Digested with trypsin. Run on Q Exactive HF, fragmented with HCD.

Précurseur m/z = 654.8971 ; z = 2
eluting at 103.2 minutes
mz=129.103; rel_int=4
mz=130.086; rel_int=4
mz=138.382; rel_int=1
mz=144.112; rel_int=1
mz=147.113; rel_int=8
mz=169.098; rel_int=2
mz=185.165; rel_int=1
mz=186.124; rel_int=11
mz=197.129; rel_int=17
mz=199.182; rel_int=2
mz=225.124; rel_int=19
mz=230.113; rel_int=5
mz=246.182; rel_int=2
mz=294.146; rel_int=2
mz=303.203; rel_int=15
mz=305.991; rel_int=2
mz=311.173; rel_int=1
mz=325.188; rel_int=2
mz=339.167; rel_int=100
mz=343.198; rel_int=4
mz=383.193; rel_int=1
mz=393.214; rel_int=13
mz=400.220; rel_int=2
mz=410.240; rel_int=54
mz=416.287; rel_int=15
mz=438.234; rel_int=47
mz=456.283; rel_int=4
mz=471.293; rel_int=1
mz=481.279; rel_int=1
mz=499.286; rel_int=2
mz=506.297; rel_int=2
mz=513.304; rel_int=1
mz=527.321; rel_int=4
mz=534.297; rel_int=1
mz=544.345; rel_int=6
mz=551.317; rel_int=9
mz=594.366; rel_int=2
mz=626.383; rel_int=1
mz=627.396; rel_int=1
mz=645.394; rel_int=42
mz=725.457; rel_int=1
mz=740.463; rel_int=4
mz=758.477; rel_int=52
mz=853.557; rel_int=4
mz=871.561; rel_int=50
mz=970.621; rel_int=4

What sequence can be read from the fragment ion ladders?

With m/z 654.8971 and charge 2+, the precursor has a neutral mass of 1307.780 Da.

y ladder, read from the C-terminal end, beginning with water plus a proton (19.018):
y1 147.113: +128.095 = K
y2 246.182: +99.069 = V
y3 303.203: +57.021 = G
y4 416.287: +113.084 = L/I
y5 544.345: +128.058 = Q
y6 645.394: +101.049 = T
y7 758.477: +113.083 = L/I
y8 871.561: +113.084 = L/I
y9 970.621: +99.060 = V
How far from the last y ion to MH+? 338.17 = a gap of unknown composition

The b-ion series, read from the N-terminus, with a start of 1.007 (one proton):
b? 225.124: +224.117 = a gap of unknown composition
b? 339.167: +114.043 = N
b? 438.234: +99.067 = V
b? 551.317: +113.083 = L/I

That gives [224.117 Da]NVLLTQLGVK; these steps do not settle the rest. Any L could be I.

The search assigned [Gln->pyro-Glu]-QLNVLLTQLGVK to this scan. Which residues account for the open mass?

Gap 224.117 -> [Gln->pyro-Glu]-QL (224.116)
Its calculated mass is 1307.781 Da, and the precursor gives 1307.780.

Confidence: near certain, 99%
Fragment annotation: 129.10 y1-18, 130.09 y1-17, 147.11 y1, 197.13 a2, 225.12 b2, 230.11 internal TQ, 246.18 y2, 303.20 y3, 311.17 a3, 325.19 internal LTQ-18, 339.17 b3, 343.20 internal LTQ, 400.22 internal TQLG, 410.24 a4, 416.29 y4, 438.23 b4, 456.28 internal LLTQ, 527.32 y5-17, 534.30 b5-17, 544.35 y5, 551.32 b5, 645.39 y6, 740.46 y7-18, 758.48 y7, 853.56 y8-18, 871.56 y8, 970.62 y9